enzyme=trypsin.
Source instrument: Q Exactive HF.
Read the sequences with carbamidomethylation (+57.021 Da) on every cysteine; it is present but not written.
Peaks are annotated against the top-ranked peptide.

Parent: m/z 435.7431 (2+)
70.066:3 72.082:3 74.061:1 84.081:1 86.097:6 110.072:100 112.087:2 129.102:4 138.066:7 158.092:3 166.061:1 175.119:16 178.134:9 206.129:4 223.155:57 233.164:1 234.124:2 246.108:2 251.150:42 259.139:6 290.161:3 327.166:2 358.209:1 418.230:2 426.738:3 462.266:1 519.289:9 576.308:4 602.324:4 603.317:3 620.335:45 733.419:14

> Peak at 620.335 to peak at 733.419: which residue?
Difference 113.084, in line with leucine or isoleucine (L/I) (residue mass 113.084).

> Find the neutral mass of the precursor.
The expression (m/z − 1.00728) × 2 evaluates to 869.472 Da.

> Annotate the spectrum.
72.082 is imm. V, 74.061 is imm. T, 86.097 is imm. L/I, 110.072 is imm. H, 112.087 is imm. R-NH3, 158.092 is y1-NH3, 175.119 is y1, 223.155 is a2, 246.108 is int TGS, 251.150 is b2, 259.139 is y2-NH3, 358.209 is y3-NH3, 426.738 is precursor-H2O²⁺, 462.266 is y4, 519.289 is y5, 602.324 is y6-H2O, 620.335 is y6, 733.419 is y7

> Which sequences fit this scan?
HLTGSVTR
Estimated confidence: high, 99%

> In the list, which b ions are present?
b2.

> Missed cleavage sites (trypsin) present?
There are none.

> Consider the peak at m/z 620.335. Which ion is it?
The identity of the m/z 620.335 peak is y6: the last 6 residues (TGSVTR), charge 1+.